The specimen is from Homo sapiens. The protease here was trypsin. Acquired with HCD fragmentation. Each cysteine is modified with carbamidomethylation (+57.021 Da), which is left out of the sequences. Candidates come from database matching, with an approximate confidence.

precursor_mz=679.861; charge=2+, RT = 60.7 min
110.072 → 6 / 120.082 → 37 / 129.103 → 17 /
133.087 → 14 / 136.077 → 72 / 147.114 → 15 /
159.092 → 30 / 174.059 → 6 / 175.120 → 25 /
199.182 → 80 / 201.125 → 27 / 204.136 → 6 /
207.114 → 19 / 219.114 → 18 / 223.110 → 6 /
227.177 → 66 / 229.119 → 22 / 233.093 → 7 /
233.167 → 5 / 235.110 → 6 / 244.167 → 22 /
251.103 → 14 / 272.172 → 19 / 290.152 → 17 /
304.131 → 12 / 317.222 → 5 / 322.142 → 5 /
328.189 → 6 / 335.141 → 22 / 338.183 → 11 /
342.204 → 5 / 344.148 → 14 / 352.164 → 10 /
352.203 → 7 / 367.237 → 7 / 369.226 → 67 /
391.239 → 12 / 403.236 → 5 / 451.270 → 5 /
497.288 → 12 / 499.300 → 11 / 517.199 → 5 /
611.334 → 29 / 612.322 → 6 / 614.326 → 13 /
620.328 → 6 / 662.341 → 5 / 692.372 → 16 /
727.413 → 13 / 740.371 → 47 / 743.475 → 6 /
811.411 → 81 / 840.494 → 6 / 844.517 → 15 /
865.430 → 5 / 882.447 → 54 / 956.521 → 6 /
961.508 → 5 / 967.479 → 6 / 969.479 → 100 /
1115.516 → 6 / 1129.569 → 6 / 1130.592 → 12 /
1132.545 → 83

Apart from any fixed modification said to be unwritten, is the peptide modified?
None to report.

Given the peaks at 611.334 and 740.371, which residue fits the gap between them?
The difference is 129.037, which corresponds to glutamate (E), residue mass 129.043.

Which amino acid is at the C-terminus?
R = arginine.

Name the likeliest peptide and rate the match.
LLYSAAENQPPR 99%

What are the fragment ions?
mz,ion
136.077,immonium Y
175.120,y1
199.182,a2
223.110,int YS-CO
227.177,b2
233.093,int YS-H2O
251.103,int YS
272.172,y2
304.131,int YSA-H2O
322.142,int YSA
352.203,y3-NH3
369.226,y3
497.288,y4
611.334,y5
740.371,y6
811.411,y7
882.447,y8
969.479,y9
1115.516,y10-NH3
1132.545,y10

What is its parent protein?
Chondroitin sulfate synthase 3 (CHSY3, Q70JA7), residues 473 to 484.